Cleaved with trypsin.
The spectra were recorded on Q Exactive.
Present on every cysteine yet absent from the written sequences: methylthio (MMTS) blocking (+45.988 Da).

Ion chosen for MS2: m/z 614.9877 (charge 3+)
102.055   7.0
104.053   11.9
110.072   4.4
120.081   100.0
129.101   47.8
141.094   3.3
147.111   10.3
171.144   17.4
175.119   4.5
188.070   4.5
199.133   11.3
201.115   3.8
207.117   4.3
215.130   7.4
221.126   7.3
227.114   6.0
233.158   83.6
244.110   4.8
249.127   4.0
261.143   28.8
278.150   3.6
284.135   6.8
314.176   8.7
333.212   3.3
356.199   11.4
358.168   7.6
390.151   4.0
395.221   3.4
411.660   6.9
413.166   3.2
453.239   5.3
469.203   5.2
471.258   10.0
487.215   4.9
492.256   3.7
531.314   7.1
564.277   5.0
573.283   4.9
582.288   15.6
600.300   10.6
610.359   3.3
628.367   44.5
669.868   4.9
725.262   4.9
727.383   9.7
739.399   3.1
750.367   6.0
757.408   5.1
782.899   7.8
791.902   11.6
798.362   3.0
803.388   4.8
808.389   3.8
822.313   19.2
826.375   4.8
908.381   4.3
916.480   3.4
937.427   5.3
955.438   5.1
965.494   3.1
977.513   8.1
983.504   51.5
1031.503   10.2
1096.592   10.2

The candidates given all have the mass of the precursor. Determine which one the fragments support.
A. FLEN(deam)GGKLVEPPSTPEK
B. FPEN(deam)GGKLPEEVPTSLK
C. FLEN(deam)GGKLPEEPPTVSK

Answer: C
Matched b and y ions by option: 7 for A, 1 for B and 11 for C.

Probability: 0.99
Fragment annotation: 102.055 = imm E, 120.081 = imm F, 129.101 = y1-H2O, 147.111 = y1, 333.212 = y3, 487.215 = b4-H2O, 492.256 = y9(2+), 531.314 = y5, 610.359 = y6-H2O, 628.367 = y6, 669.868 = y13(2+), 727.383 = y14(2+), 739.399 = y7-H2O, 757.408 = y7, 782.899 = y15-H2O(2+), 791.902 = y15(2+), 965.494 = y9-H2O, 983.504 = y9, 1096.592 = y10